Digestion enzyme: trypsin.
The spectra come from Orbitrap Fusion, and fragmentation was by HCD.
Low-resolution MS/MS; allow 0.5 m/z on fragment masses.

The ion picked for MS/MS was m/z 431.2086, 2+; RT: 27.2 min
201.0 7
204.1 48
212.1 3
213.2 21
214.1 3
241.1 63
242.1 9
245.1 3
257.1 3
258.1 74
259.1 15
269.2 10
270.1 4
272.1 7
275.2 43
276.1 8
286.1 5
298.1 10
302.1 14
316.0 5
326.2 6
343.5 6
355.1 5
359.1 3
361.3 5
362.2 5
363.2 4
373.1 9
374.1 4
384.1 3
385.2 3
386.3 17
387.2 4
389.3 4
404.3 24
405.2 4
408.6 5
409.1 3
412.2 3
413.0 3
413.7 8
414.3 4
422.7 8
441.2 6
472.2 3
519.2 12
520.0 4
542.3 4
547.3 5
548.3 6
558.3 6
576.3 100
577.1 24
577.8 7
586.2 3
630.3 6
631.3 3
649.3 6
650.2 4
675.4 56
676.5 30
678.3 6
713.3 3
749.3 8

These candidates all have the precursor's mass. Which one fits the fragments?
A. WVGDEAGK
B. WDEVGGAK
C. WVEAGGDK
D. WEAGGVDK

Option: A; peptide: WVGDEAGK. b and y ions matched to peaks: 8 for A, 3 for B, 3 for C and 4 for D.

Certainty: firm
Fragment assignments: 204.1 y2, 258.1 a2, 269.2 b2-NH3, 275.2 y3, 286.1 b2, 386.3 y4-H2O, 404.3 y4, 405.2 y4 isotope, 519.2 y5, 520.0 y5 isotope, 558.3 y6-H2O, 576.3 y6, 577.1 y6 isotope, 675.4 y7, 676.5 y7 isotope